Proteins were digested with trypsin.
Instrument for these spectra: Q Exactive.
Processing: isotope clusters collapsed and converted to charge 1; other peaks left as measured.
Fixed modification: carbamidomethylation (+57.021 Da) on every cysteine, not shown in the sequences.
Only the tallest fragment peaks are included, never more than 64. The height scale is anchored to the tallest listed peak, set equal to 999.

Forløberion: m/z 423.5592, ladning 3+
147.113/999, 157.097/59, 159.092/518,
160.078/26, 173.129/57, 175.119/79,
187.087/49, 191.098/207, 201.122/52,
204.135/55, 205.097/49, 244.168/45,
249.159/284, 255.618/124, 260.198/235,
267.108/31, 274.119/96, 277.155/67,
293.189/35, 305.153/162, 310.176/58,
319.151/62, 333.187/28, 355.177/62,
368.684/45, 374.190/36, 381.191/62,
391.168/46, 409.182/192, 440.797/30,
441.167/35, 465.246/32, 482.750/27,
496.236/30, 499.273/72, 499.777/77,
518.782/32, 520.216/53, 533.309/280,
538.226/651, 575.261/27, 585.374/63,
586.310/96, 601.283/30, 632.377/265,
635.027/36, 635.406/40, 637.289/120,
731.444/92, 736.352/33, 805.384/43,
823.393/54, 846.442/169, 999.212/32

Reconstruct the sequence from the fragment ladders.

Precursor m/z = 423.5592, charge = 3+, neutral mass = 1267.656 Da.

y-ion series, C-terminus onward, starting at 19.018 (water plus a proton):
y1 147.113: +128.095 = K
y2 260.198: +113.085 = L/I
y4 533.309: +273.111 = possibly C(+57.02) + L/I, or S + W
y5 632.377: +99.068 = V
y6 731.444: +99.067 = V
MH+ minus the last y ion: 537.22 = a stretch of undetermined residues

From a start of one proton (1.007), the b ions read from the N-terminal end:
b ion 409.182: +408.175 = a stretch of undetermined residues
b ion 538.226: +129.044 = E
b ion 637.289: +99.063 = V
b ion 823.393: +186.104 = possibly S + V
Delta (MH+ - H2O - last b): 427.26 = a stretch of undetermined residues

b 823.393 plus y 533.309 differs from the neutral mass plus two protons by 87.03 = S
b 823.393 plus y 260.198 differs from the neutral mass plus two protons by 186.08 = W

That gives [408.175 Da]EVVSWLK; these steps do not settle the rest. Mass does not tell L from I, so L stands for either.

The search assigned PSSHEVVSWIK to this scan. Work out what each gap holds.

408.175 Da is PSSH, whose residues add up to 408.176.
Its calculated mass is 1267.656 Da, and the precursor gives 1267.656.

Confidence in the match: confident, 99%
Peak identities:
147.11	y1
157.10	a2
159.09	immonium W
205.10	b4 2+
260.20	y2
267.11	int HE
274.12	int SW
319.15	b6 2+
333.19	y8 3+
368.68	b7 2+
381.19	a4
391.17	b4-H2O
409.18	b4
465.25	int HEVV
496.24	b9-H2O 2+
499.27	y8 2+
499.78	y8 2+ isotope
520.22	b5-H2O
533.31	y4
538.23	b5
586.31	y10 2+
632.38	y5
637.29	b6
731.44	y6
805.38	b8-H2O
823.39	b8